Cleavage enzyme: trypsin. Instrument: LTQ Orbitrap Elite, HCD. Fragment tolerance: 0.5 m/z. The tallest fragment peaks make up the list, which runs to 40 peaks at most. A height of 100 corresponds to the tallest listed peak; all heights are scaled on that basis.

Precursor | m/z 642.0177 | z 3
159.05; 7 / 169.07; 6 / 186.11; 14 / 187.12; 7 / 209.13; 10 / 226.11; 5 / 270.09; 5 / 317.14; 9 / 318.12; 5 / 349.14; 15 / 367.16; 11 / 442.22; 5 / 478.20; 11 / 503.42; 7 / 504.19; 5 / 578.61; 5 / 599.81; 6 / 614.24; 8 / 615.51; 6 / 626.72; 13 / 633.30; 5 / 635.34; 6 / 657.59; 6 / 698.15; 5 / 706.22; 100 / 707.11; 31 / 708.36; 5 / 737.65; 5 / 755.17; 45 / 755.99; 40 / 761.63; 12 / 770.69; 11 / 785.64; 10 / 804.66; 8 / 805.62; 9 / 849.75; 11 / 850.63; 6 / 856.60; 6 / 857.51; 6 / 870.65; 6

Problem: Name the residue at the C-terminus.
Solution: It is lysine (K).

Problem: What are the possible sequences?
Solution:
#1 EPGTEPSAGELAGLINKIK (99%)

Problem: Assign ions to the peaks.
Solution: 706.22 [y14^2] | 761.63 [y15-H2O^2] | 770.69 [y15^2] | 367.16 [b4-H2O or y10^3] | 478.20 [b10^2] | 849.75 [y17^2] | 785.64 [y7] | 209.13 [b2-H2O] | 614.24 [y12^2] | 856.60 [y8] | 657.59 [y13^2] | 615.51 [y5] | 578.61 [y11^2]